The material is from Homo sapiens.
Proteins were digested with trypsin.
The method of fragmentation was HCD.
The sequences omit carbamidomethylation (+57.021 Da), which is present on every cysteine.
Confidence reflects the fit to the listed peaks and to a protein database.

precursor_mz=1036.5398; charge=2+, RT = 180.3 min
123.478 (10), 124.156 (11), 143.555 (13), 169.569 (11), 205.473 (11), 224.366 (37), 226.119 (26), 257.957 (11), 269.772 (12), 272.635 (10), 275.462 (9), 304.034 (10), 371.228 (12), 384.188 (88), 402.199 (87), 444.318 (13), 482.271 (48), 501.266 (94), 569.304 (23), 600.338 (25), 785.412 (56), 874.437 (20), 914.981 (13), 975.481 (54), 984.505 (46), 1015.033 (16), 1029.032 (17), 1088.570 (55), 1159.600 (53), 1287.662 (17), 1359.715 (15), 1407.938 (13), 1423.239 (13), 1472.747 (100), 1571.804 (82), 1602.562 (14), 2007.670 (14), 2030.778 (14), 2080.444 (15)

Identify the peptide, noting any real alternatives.
1) (carb)-SLTGVVNAQALTSAFSPHTK (99%)

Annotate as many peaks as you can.
226.119 -> b_2-H2O, 371.228 -> internal-LTGV, 384.188 -> b_4-H2O, 402.199 -> b_4, 482.271 -> y_4, 501.266 -> b_5, 569.304 -> y_5, 600.338 -> b_6, 785.412 -> b_8, 874.437 -> y_8, 914.981 -> y_18++, 975.481 -> y_9, 984.505 -> b_10, 1088.570 -> y_10, 1159.600 -> y_11, 1287.662 -> y_12, 1472.747 -> y_14, 1571.804 -> y_15

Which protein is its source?
D-3-phosphoglycerate dehydrogenase (PHGDH, O43175), residues 311 to 330.